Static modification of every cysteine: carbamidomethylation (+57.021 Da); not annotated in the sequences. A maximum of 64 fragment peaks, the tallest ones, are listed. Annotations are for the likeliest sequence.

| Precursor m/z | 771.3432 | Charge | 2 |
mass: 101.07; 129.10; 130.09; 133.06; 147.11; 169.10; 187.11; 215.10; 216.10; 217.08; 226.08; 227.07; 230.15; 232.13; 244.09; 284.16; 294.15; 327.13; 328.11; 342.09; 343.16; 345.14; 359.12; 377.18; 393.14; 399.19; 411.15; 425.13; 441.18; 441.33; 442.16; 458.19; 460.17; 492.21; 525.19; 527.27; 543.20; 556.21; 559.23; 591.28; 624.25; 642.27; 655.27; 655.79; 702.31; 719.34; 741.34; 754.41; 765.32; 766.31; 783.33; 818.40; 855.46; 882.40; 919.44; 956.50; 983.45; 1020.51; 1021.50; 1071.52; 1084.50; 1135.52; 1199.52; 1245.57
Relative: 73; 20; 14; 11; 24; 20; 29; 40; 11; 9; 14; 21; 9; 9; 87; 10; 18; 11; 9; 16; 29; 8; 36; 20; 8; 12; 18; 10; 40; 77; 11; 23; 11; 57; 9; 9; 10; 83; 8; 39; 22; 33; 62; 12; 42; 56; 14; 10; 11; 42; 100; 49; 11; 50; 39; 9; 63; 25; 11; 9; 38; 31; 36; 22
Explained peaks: 101.07: immonium Q, 129.10: y1-18, 130.09: y1-17, 147.11: y1, 187.11: a2, 215.10: b2, 216.10: DQ-28 internal, 217.08: DT internal, 230.15: y2-64, 244.09: DQ internal, 294.15: y2, 327.13: QDT-18 internal, 343.16: b3, 345.14: QDT internal, 359.12: DQD internal, 377.18: y3-64, 441.18: y3, 458.19: b4, 460.17: DQDT internal, 492.21: y4-64, 556.21: y4, 559.23: b5, 591.28: y5-64, 642.27: b6-18, 655.27: y5, 719.34: y6-64, 741.34: b7-18, 765.32: y6-18, 766.31: y6-17, 783.33: y6, 818.40: y7-64, 882.40: y7, 983.45: y8, 1084.50: y9, 1135.52: y10-64, 1199.52: y10
Proposed peptides:
1. VDQDTTVQVDM[Oxidation]M[Oxidation]K	99%
Molecular formula: C61H104N16O26S2
Calculated mass: 1540.6749 Da
Mass error: -2.0 ppm
Explained intensity: 72%
Bond coverage: 11 of 12
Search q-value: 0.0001
Precursor neutral mass: 1540.672 Da
Order taken from the database: V1-D2

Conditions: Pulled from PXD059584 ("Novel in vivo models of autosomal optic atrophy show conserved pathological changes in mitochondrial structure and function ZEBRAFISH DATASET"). Derived from Danio rerio. Recorded for this sample: material: larval heads. The peptides come from proteins digested with trypsin. Data acquired on Q Exactive. The peak lists were processed by MaxQuant, which moves fragments of known charge to their 1+ m/z.